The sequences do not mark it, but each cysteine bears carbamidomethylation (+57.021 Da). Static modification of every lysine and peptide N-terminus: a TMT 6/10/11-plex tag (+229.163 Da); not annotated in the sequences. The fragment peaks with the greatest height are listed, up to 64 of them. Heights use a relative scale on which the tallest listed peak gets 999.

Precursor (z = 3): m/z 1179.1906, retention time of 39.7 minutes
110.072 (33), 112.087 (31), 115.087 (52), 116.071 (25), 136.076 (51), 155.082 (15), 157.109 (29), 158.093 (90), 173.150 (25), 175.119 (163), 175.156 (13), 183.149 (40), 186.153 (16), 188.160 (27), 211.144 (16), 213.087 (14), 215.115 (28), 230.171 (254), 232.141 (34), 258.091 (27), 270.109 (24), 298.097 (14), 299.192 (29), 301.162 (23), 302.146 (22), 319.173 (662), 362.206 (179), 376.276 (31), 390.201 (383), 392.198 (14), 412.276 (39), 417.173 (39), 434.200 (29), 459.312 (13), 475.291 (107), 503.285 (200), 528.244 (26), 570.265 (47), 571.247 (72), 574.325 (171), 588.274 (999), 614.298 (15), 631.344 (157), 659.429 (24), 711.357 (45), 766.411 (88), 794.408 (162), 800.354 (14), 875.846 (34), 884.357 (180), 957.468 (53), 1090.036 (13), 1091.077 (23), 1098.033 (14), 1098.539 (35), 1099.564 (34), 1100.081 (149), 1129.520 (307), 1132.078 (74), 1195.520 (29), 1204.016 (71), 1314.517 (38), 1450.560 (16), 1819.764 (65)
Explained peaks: 175.119: y1 +R; 232.141: y2 +G; 319.173: y3 +S; 434.200: y4 +D; 588.274: y6 +GP; 800.354: y8 +PD; 1314.517: y12; 884.357: y15 2+ +HCR; 1204.016: y22 2+; 390.201: b1 +C; 503.285: b2 +L; 574.325: b3 +A; 631.344: b4 +G; 794.408: b5 +Y; 957.468: b6 +Y; 1129.520: b8 +GD; 157.109: y1-H2O; 158.093: y1-NH3; 215.115: y2-NH3; 301.162: y3-H2O; 302.146: y3-NH3; 417.173: y4-NH3; 570.265: y6-H2O; 571.247: y6-NH3; 875.846: y15-NH3 2+; 362.206: a1; 475.291: a2; 766.411: a5; 155.082: int. GP; 183.149: int. PI-CO; 211.144: int. PI; 213.087: int. DP; 258.091: int. PC; 270.109: int. GDP; 298.097: int. HC; 110.072: immonium H; 112.087: immonium R-NH3; 136.076: immonium Y; 230.171: cleaved tag
Best match: CLAGYYGDPIIGSGDHCRPCPCPDGPDSGR
ID confidence: very high, 99%
PTMs: only the fixed ones
Mass error: +3.5 ppm
Bonds covered: 15 of 29
Protein's organism: Mus musculus
Order not shown by the fragments: G7-D8, P9-D15, H16-R18, P19-C22, P23-D24, G25-P26

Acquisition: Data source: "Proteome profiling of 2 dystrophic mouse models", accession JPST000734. Organism(s): Mus musculus. The sample: strain: C57BL/6 background; material: tibialis anterior muscle; health: mixed: healthy and Duchenne muscular dystrophy models; multiplexed genotypes: wild type, mdx, mdx52 (3 mice each); fraction: IEF fraction 42. The digesting enzyme was trypsin. The measurements used Q Exactive as the mass spectrometer and HCD for fragmentation.